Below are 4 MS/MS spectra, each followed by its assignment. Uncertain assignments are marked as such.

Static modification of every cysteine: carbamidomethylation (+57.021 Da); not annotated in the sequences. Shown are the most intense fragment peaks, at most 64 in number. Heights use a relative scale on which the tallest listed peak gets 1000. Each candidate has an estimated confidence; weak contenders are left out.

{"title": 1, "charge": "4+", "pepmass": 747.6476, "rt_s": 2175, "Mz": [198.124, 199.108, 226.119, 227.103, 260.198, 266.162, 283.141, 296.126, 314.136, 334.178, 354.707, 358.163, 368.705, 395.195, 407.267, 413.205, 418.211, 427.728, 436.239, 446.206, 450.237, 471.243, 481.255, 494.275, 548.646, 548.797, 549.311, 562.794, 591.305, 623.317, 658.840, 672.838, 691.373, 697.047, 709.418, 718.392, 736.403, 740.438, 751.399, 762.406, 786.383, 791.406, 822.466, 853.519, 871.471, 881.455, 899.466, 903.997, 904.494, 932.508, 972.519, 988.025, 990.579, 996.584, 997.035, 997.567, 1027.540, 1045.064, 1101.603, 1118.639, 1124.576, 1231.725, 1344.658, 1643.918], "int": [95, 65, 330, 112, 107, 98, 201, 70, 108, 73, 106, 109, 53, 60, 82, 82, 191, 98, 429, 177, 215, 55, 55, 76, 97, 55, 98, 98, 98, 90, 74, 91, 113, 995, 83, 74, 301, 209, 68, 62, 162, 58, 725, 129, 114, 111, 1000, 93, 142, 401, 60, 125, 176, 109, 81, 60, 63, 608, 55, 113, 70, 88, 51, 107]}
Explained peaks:
* 260.198 = y2 +LK
* 407.267 = y3 +F
* 740.438 = y6 +GYL
* 853.519 = y7 +L
* 990.579 = y8 +H
* 1118.639 = y9 +Q
* 1231.725 = y10 +I
* 709.418 = y12++ +SV
* 1643.918 = y14 +PE
* 822.466 = y14++
* 548.646 = y14+++
* 903.997 = y15++ +Y
* 932.508 = y16++ +G
* 1045.064 = y18++ +PQ
* 697.047 = y18+++
* 751.399 = y19+++ +Y
* 266.162 = b2 +HK
* 494.275 = b4 +LD
* 623.317 = b5 +E
* 736.403 = b6 +L
* 368.705 = b6++
* 899.466 = b7 +Y
* 450.237 = b7++
* 1124.576 = b9 +PQ
* 562.794 = b9++
* 591.305 = b10++ +G
* 1344.658 = b11 +Y
* 672.838 = b11++
* 988.025 = y17-NH3++
* 718.392 = b6-H2O
* 881.455 = b7-H2O
* 871.471 = a7
* 198.124 = int PQ-CO
* 199.108 = int PE-CO
* 226.119 = int PQ
* 227.103 = int PE
* 283.141 = int PQG
* 296.126 = int PES-H2O
* 314.136 = int PES
* 334.178 = int LGY
* 358.163 = int LDE
* 413.205 = int PESV
* 446.206 = int YPQG
* 471.243 = int LDEL
* 904.494 = y15++ iso1
Assignment: HKLDELYPQGYPESVIQHLGYLFLK
Certainty: 0.99
Competing matches: -
Calculated monoisotopic mass: 2986.5593 Da | Explained intensity: 81% | Cleavages seen: 16 of 24

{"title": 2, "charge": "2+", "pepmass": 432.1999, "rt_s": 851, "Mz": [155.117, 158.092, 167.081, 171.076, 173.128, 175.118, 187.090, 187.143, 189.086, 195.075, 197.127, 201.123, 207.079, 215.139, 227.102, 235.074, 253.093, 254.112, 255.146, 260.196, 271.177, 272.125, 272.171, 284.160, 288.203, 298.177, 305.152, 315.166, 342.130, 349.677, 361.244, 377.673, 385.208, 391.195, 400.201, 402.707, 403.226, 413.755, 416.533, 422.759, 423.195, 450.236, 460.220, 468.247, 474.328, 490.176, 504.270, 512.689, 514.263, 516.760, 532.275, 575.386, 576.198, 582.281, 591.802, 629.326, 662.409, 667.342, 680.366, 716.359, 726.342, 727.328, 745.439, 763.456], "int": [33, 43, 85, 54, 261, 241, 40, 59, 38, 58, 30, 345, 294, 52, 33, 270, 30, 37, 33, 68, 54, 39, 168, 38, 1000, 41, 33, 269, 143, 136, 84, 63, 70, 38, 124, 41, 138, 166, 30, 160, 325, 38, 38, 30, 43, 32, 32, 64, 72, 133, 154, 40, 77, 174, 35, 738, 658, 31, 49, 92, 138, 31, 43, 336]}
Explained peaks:
* 175.118 = y1 +R
* 288.203 = y2 +I
* 403.226 = y3 +D
* 532.275 = y4 +E
* 629.326 = y5 +P
* 315.166 = y5++
* 716.359 = y6 +S
* 235.074 = b2 +M[+15.9949]S
* 576.198 = b5 +PED
* 158.092 = y1-NH3
* 271.177 = y2-NH3
* 514.263 = y4-H2O
* 349.677 = y6-H2O++
* 171.076 = b2-CH4SO
* 207.079 = a2
* 400.201 = parent-CH4SO++
* 423.195 = parent-H2O++
* 227.102 = int PE
* 342.130 = int PED
Assignment: M[+15.9949]SPEDIR
Certainty: 0.99
Competing matches: -
Calculated monoisotopic mass: 862.3855 Da | Explained intensity: 51% | Cleavages seen: 6 of 6

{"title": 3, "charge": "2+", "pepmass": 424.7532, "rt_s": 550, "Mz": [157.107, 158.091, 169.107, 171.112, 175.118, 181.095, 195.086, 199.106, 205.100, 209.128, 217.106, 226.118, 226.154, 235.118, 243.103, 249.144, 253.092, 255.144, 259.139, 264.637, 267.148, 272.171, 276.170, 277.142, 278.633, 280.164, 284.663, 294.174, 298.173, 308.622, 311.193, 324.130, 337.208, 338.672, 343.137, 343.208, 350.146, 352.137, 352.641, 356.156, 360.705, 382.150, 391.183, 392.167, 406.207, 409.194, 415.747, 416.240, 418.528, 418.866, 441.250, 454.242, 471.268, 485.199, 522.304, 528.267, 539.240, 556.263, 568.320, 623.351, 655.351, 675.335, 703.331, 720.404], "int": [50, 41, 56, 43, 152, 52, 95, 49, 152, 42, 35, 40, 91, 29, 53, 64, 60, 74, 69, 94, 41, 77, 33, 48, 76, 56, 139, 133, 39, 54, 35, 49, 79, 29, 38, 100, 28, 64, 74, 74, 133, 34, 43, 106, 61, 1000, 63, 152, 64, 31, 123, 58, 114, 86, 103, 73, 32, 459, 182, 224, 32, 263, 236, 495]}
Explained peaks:
* 175.118 = y1 +R
* 276.170 = y2 +T
* 522.304 = y4 +VF
* 623.351 = y5 +T
* 720.404 = y6 +P
* 360.705 = y6++
* 226.154 = b2 +KP
* 157.107 = y1-H2O
* 158.091 = y1-NH3
* 259.139 = y2-NH3
* 406.207 = y3-NH3
* 209.128 = b2-NH3
* 415.747 = parent-H2O++
* 416.240 = parent-NH3++
Assignment: KPTVFTR
Certainty: 0.98
Competing matches: -
Calculated monoisotopic mass: 847.4916 Da | Explained intensity: 25% | Cleavages seen: 5 of 6

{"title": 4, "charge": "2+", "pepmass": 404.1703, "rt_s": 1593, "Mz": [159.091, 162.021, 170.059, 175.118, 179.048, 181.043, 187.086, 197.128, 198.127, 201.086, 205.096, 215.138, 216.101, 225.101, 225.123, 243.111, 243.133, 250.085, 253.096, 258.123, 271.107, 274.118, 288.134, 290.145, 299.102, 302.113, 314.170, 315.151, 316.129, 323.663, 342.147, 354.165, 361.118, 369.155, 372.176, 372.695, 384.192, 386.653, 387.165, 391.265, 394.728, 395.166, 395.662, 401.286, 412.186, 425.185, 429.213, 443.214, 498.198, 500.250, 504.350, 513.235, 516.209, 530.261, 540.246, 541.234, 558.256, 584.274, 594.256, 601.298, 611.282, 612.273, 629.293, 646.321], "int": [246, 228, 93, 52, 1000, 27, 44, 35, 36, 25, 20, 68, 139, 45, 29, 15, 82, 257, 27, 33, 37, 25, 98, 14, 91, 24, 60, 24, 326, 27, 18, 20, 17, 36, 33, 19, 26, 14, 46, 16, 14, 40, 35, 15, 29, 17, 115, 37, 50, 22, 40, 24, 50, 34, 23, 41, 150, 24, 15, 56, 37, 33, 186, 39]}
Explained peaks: none
Assignment: unknown

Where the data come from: The sample was obtained from Homo sapiens. Affinity-purified mesothelin reduced, alkylated, trypsin digested; nano-LC-MS/MS on Orbitrap Fusion Tribrid with HCD-triggered CID based on glycan oxonium ions. Protease for the digest: trypsin. Recorded on Orbitrap Fusion.